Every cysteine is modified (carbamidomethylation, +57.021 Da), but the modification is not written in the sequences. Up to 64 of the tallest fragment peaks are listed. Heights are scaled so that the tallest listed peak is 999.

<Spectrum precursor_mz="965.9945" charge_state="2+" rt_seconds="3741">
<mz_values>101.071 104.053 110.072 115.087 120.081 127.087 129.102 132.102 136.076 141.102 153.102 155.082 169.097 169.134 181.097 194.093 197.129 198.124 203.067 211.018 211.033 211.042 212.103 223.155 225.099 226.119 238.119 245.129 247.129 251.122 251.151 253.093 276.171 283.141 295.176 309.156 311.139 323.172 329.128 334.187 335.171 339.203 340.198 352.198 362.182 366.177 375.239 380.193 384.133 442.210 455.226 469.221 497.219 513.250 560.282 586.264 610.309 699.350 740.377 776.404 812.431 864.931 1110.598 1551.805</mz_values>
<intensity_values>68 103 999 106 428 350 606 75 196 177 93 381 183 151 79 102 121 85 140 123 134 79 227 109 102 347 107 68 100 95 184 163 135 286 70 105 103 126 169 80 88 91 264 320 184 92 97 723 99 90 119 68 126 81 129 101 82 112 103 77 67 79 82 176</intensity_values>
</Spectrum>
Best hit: GPGPAPACLANLLLMDHLA
Reliability: very high, 99%
Alternatives: none in contention
Share of listed intensity explained: 53%; Backbone bonds with an ion: 11 of 18; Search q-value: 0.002; Neutral mass: 1929.974 Da; Order not fixed by the main ion series: G1-P2, P6-L9, A10-L12, L18-A19
Labelled peaks: Imm-M (104.05), Imm-H (110.07), a2 (127.09), b2 (155.08), b3-H2O (194.09), b3 (212.10), internal-GPA (226.12), b4 (309.16), internal-PGPA (323.17), internal-PAC (329.13), y3 (340.20), a5 (352.20), b5-H2O (362.18), internal-DHL (366.18), b5 (380.19), internal-MDH (384.13), internal-PACL (442.21), y4 (455.23), internal-LMDH (497.22), internal-PACLA (513.25), y5 (586.26), y6 (699.35), y14++ (776.40), y7 (812.43), b17++ (864.93), y10 (1110.60), y14 (1551.81)

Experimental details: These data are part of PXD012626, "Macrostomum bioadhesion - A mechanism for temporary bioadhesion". Material from Macrostomum lignano was analysed. Sample conditions: strain: DV1. Protease used: trypsin. The spectra come from Q Exactive, and fragmentation was by HCD.